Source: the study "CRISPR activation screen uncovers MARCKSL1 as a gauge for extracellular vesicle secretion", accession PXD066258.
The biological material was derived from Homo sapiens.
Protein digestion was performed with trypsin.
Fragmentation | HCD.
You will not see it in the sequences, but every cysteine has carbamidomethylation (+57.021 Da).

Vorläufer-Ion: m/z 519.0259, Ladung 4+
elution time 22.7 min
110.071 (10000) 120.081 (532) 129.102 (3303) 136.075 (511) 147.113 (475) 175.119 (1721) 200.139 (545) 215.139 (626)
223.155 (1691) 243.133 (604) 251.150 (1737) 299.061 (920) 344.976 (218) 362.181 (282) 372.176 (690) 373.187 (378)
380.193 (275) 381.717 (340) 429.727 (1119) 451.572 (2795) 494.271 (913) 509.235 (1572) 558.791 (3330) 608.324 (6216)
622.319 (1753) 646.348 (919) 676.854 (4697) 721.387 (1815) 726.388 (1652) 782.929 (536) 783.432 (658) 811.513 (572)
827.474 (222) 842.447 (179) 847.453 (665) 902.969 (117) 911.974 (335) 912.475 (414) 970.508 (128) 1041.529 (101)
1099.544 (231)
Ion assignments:
110.07	H immonium
175.12	y1
215.14	TL internal
223.16	a2
243.13	LE internal
251.15	b2
362.18	b3-H2O
372.18	LEE internal
380.19	b3
429.73	b7^2
451.57	y11^3
494.27	y8^2
509.24	b4
558.79	y9^2
608.32	y10^2
622.32	b5
646.35	y5
676.85	y11^2
721.39	b6
726.39	y12^2
782.93	y13^2
783.43	y13^2 M+1
842.45	y7-NH3
847.45	y14^2
902.97	y15-H2O^2
911.97	y15^2
912.48	y15^2 M+1
970.51	y8-NH3
1099.54	y9-NH3
Best match: HLEEIVHVEQGREQTLR (very strong)
Mods: none | Molecular formula: C88H145N29O29 | Explained intensity: 85% | Bonds covered: 10 of 16 | Species: Homo sapiens | Neutral mass: 2072.074 Da | Residues the ladder does not order: H1-L2, Q10-R12, E13-L16